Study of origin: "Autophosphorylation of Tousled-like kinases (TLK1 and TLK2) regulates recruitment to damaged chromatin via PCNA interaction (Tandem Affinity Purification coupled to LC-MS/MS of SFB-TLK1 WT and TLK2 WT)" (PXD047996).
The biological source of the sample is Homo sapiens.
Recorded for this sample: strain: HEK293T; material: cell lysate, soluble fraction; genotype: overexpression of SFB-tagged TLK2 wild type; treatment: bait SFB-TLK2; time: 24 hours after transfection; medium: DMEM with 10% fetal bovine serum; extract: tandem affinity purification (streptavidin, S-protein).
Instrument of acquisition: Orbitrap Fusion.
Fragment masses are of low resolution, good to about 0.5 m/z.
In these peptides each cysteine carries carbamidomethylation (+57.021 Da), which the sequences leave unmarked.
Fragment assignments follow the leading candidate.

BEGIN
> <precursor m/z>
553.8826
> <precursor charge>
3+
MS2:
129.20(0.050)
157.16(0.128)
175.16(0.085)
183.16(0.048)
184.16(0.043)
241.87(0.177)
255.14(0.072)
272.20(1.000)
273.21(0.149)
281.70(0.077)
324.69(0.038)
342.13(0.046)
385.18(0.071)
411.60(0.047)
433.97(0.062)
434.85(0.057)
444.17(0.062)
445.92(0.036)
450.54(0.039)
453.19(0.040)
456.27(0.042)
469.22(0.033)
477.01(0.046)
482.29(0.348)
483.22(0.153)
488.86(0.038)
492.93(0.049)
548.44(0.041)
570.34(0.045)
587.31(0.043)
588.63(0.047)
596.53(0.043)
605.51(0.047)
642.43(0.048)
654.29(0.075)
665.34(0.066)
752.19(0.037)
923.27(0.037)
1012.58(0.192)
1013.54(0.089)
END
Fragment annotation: 272.20 y2, 482.29 y4, 241.87 y4++, 483.22 y4 M+1, 157.16 y1-H2O or b2-H3PO4, 175.16 y1, 385.18 y3, 665.34 y6-H3PO4
Best candidate: SS[Phospho]PQHS[Phospho]LS[Phospho]NPLPR 45%; S[Phospho]S[Phospho]PQHSLS[Phospho]NPLPR 20%; S[Phospho]S[Phospho]PQHS[Phospho]LSNPLPR 15%; S[Phospho]SPQHS[Phospho]LS[Phospho]NPLPR 15%
The fragments leave the site open.
Protein match: Serine/threonine-protein kinase tousled-like 2 (TLK2, Q86UE8)
Location: 110-122